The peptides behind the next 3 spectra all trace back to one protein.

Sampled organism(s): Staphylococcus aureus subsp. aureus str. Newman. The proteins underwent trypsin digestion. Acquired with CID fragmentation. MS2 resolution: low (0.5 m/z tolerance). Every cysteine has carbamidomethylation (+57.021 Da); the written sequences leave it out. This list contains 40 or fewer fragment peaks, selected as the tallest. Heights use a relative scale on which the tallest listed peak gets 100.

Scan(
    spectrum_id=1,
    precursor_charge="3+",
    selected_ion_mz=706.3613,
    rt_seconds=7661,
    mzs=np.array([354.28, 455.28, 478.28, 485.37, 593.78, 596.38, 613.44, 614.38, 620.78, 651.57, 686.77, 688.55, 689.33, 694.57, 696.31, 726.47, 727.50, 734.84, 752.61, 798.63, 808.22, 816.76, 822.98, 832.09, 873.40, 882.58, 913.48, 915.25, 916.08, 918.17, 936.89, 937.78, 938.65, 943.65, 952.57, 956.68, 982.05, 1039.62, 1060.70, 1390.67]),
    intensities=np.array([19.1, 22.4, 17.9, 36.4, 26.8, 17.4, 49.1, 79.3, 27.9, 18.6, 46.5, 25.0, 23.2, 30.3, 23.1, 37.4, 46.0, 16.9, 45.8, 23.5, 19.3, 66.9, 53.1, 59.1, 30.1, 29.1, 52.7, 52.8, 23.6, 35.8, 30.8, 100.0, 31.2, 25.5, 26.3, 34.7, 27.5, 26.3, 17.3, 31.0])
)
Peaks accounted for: y3 +AQK(+8) at 354.28, y4 +M at 485.37, y5 +E at 614.38, y6 +I at 727.50, y7 +A at 798.63, y8 +D at 913.48, y9 +F at 1060.70, y15^2 at 832.09, y17^2 +QI at 952.57, b4 at 455.28, b6 +GT at 613.44, b7 +L at 726.47, b9 +TE at 956.68, b13 at 1390.67, b14^2 +I at 752.61, b15^2 +E at 816.76, b16^2 +M at 882.58, b17^2 +A at 918.17, b18^2 +Q at 982.05, y17-H2O^2 at 943.65, b10-H2O at 1039.62, b12-H2O^2 at 651.57, b15-H2O^2 at 808.22, b16-H2O^2 at 873.40, y5-H2O or b6-NH3 at 596.38, y12^2 or b13^2 at 696.31
Putative peptide: VNQIGTLTETFDAIEMAQK(+8)
ID confidence: very high, 99%

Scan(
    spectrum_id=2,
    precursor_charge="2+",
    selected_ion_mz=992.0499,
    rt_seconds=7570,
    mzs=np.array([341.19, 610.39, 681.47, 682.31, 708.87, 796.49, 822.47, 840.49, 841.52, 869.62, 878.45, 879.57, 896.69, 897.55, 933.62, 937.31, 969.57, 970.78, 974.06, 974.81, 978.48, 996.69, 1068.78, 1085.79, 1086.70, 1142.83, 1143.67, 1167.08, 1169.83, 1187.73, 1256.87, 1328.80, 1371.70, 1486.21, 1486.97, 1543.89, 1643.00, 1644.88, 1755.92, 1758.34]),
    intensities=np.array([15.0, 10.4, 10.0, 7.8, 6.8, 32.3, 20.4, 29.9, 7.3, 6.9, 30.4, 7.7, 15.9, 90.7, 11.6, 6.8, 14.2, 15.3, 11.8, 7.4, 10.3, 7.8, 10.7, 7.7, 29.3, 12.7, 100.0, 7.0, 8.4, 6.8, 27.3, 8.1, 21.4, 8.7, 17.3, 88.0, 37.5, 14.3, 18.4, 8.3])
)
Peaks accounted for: y7 at 796.49, y8 +T at 897.55, y9 +V at 996.69, y10 +F at 1143.67, y11 +L at 1256.87, y12 +D at 1371.70, y13 +D at 1486.97, y14 +G at 1543.89, y15 +V at 1643.00, y16 +L at 1755.92, y16^2 at 878.45, b3 +VQL at 341.19, b8 at 840.49, b10 +FV at 1086.70, b11 +T at 1187.73, b15 at 1644.88, y9-H2O at 978.48, y16-H2O^2 at 869.62, y17-H2O^2 at 933.62, b8-H2O at 822.47, b9-H2O at 969.57, b10-H2O at 1068.78, b11-H2O at 1169.83, b8 isotope at 841.52
Putative peptide: VQLVGDDLFVTNTEILAK(+8)
ID confidence: very high, 99%

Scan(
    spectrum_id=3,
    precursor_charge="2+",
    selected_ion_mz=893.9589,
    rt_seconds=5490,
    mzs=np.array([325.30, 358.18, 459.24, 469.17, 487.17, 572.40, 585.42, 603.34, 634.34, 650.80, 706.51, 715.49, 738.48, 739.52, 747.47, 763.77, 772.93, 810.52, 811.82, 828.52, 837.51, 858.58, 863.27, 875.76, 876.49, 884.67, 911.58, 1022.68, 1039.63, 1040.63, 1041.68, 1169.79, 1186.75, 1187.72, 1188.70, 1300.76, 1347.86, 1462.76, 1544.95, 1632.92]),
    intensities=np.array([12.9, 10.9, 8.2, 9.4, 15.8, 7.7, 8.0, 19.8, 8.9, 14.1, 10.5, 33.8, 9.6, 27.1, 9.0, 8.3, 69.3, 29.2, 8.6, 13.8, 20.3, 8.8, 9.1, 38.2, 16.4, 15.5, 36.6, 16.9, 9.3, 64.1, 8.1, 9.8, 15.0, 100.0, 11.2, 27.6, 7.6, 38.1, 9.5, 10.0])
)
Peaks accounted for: y3 +GIK(+8) at 325.30, y5 +YD at 603.34, y6 +K(+8) at 739.52, y7 +A at 810.52, y8 +T at 911.58, y9 +E at 1040.63, y10 +F at 1187.72, y11 +L at 1300.76, y11^2 at 650.80, y12^2 +E at 715.49, y13 +D at 1544.95, y13^2 at 772.93, y14^2 +E at 837.51, b3 +IED at 358.18, b4 +E at 487.17, b6 +LF at 747.47, b7 +E at 876.49, b11 at 1347.86, b12 +D at 1462.76, b14 +GI at 1632.92, y5-H2O at 585.42, y9-H2O at 1022.68, y12-H2O^2 at 706.51, y14-H2O^2 at 828.52, b4-H2O at 469.17, a4 at 459.24, a5 at 572.40, y9 isotope at 1041.68, y10 isotope at 1188.70
Putative peptide: IEDELFETAK(+8)YDGIK(+8)
ID confidence: very high, 99%

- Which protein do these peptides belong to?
  Enolase (eno, A6QF85).

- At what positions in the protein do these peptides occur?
  VQLVGDDLFVTNTEILAK (313-330), VNQIGTLTETFDAIEMAQK (344-362), IEDELFETAKYDGIK (413-427).

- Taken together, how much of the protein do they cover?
  12% (52 of 434 residues).